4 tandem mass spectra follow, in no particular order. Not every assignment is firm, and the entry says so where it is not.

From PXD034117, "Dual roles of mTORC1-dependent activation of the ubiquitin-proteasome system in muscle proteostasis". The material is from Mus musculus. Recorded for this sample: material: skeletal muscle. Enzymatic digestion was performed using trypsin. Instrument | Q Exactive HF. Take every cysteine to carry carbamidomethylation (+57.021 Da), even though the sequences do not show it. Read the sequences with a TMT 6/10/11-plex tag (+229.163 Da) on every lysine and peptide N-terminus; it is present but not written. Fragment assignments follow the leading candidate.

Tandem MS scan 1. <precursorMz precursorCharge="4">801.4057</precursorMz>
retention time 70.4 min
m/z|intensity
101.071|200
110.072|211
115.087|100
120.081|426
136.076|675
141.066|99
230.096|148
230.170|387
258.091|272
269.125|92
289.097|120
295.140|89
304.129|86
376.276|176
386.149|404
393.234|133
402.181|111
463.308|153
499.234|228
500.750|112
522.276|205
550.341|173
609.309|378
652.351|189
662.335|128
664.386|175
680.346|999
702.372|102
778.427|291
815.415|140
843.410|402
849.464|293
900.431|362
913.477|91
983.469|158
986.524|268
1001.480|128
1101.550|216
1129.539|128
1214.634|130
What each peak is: y1 376.276, y2 463.308, y3 550.341, y4 664.386, y5 778.427, y6 849.464, y7 986.524, y8 1101.550, y9 1214.634, y14^2 913.477, b1 393.234, b2 522.276, b3 609.309, b4 680.346, b5 843.410, b6 900.431, b7 1001.480, b8 1129.539, b4-H2O 662.335, b7-H2O 983.469, a4 652.351, a5 815.415, int(PC-CO) 230.096, int(PC) 258.091, int(CQ) 289.097, int(PCQ) 386.149, int(CQL) 402.181, int(PCQL) 499.234, imm Q 101.071, imm H 110.072, imm F 120.081, imm Y 136.076, whole tag 230.170
Suggested sequence: YESAYGTQFTPCQLLLDHANNSSK
Certainty: confident
Theoretical neutral mass: 3201.5807 Da; Mass error: +4.1 ppm; Backbone bonds with an ion: 18 of 23; Taxon: Mus musculus; Precursor neutral mass: 3201.594 Da

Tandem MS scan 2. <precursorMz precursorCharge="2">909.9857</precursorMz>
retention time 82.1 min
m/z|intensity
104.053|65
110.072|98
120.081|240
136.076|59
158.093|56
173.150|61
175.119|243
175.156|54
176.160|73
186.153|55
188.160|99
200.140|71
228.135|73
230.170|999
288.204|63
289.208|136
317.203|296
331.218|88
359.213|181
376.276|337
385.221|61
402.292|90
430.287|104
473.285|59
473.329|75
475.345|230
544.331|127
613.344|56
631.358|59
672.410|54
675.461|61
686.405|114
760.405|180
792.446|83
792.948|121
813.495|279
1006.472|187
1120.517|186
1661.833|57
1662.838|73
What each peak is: y1 175.119, y2 288.204, y4 473.285, y7 813.495, b1 317.203, b2 430.287, b3 544.331, b4 631.358, b5 760.405, b7 1006.472, b8 1120.517, y1-NH3 158.093, y3-NH3 385.221, a1 289.208, a2 402.292, int(LN-CO) 200.140, int(LN) 228.135, imm M 104.053, whole tag 230.170
Suggested sequence: SLNSEMDNILANLR
Certainty: confident
Theoretical neutral mass: 1817.9508 Da; Mass error: +3.3 ppm; Backbone bonds with an ion: 10 of 13; Taxon: Mus musculus; Precursor neutral mass: 1817.957 Da

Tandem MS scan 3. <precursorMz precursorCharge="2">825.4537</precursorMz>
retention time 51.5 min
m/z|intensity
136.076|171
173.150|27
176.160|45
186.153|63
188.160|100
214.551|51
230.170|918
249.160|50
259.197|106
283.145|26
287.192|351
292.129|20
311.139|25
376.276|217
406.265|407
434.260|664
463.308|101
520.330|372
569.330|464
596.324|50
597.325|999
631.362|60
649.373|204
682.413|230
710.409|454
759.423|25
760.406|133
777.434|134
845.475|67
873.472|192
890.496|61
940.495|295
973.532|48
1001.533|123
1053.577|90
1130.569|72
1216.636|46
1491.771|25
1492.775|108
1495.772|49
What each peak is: y1 376.276, y2 463.308, y3 520.330, y4 649.373, y5 777.434, y6 940.495, y7 1053.577, y8 1216.636, b1 287.192, b2 434.260, b3 597.325, b4 710.409, b5 873.472, b6 1001.533, b7 1130.569, y4-H2O 631.362, y5-H2O 759.423, y5-NH3 760.406, a1 259.197, a2 406.265, a3 569.330, a4 682.413, a5 845.475, a6 973.532, int(FY-CO) 283.145, int(YQ) 292.129, int(FY) 311.139, imm Y 136.076, whole tag 230.170
Suggested sequence: GFYIYQEGSK
Certainty: confident
Theoretical neutral mass: 1648.8867 Da; Mass error: +3.8 ppm; Backbone bonds with an ion: 9 of 9; Taxon: Mus musculus; Precursor neutral mass: 1648.893 Da

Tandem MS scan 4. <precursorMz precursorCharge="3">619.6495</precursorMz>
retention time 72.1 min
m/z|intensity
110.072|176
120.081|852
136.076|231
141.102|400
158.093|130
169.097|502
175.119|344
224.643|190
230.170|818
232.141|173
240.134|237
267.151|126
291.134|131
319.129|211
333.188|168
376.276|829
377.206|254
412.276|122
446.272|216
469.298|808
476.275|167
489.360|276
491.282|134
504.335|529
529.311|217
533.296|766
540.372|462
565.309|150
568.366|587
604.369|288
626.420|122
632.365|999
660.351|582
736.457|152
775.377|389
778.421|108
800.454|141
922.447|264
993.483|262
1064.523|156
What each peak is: y1 175.119, y2 232.141, y3 333.188, y4 446.272, b1 377.206, b2 476.275, b3 533.296, b4 632.365, b6 800.454, y1-NH3 158.093, y6-CH4SO 660.351, y7-CH4SO 775.377, y8-CH4SO 922.447, y9-CH4SO 993.483, y10-CH4SO 1064.523, b2-CH4SO 412.276, b3-CH4SO 469.298, b4-CH4SO 568.366, b6-CH4SO 736.457, a4 604.369, int(PAA) 240.134, imm F 120.081, whole tag 230.170
Suggested sequence: M[+15.9949]VGVPAAFDM[+15.9949]MLTGR
Certainty: tentative
Not ruled out: M[+15.9949]VGVPAAFDMM[+15.9949]LTGR, doubtful
Positional isomers that this scan does not fully resolve.
Taxon: Mus musculus; Precursor neutral mass: 1855.927 Da